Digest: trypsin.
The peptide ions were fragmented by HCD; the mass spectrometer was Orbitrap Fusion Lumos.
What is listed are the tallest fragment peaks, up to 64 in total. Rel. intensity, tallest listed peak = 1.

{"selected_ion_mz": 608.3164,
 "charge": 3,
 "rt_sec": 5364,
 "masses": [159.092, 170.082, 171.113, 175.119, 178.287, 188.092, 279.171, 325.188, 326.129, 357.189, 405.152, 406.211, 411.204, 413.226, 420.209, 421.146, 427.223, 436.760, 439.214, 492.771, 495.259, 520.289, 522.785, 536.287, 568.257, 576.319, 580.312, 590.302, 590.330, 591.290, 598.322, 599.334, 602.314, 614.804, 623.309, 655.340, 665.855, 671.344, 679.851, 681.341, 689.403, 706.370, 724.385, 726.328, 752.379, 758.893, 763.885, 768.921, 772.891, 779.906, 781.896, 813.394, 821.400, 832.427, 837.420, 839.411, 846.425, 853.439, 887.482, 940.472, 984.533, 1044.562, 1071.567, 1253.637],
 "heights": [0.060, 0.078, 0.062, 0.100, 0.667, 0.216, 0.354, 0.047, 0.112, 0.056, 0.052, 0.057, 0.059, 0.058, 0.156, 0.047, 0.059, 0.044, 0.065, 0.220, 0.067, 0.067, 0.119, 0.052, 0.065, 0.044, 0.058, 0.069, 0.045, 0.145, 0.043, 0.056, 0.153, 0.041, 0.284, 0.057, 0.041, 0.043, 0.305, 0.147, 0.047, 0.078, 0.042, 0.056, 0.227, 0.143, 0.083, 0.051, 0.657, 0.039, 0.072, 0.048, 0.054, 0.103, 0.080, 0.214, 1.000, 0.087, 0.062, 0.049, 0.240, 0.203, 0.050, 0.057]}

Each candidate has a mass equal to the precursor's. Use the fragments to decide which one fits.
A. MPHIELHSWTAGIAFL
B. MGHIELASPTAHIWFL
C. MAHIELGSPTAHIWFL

B: MGHIELASPTAHIWFL.

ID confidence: 99%
Fragment ions: 159.09 [immonium W]; 279.17 [y2+]; 326.13 [b3+]; 411.20 [b8-H2O++]; 420.21 [b8++]; 439.21 [b4+]; 492.77 [y8++]; 520.29 [int PTAHI]; 536.29 [y9++]; 568.26 [b5+]; 602.31 [precursor-H2O+++]; 623.31 [b12++]; 679.85 [b13++]; 681.34 [b6+]; 706.37 [int PTAHIW]; 724.39 [a7+]; 752.38 [b7+]; 763.89 [b14-H2O++]; 772.89 [b14++]; 821.40 [b8-H2O+]; 837.42 [b15-H2O++]; 839.41 [b8+]; 846.43 [b15++]; 887.48 [y7+]; 984.53 [y8+]; 1071.57 [y9+]